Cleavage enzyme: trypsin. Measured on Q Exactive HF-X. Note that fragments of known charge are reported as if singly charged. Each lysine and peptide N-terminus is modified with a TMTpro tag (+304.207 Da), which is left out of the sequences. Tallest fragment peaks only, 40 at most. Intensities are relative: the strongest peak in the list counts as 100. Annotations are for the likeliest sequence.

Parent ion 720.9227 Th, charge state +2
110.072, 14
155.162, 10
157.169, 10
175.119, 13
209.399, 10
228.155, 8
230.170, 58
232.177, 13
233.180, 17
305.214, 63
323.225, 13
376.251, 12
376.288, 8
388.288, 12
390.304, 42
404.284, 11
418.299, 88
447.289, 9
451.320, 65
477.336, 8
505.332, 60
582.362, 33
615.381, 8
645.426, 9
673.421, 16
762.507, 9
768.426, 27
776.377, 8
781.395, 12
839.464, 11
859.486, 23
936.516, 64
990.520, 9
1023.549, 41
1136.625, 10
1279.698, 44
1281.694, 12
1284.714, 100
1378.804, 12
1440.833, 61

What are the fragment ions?
| m/z | ion |
|---|---|
| 451.320 | y1 |
| 582.362 | y2 |
| 768.426 | y4 |
| 839.464 | y5 |
| 936.516 | y6 |
| 1023.549 | y7 |
| 418.299 | b1 |
| 505.332 | b2 |
| 673.421 | b4 |
| 859.486 | b6 |
| 990.520 | b7 |
| 390.304 | a1 |
| 477.336 | a2 |
| 645.426 | a4 |
| 1440.833 | precursor |
| 305.214 | intact tag |

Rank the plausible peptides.
- LSPAGEMK - confident, 99%

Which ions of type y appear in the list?
y1, y2, y4, y5, y6 and y7.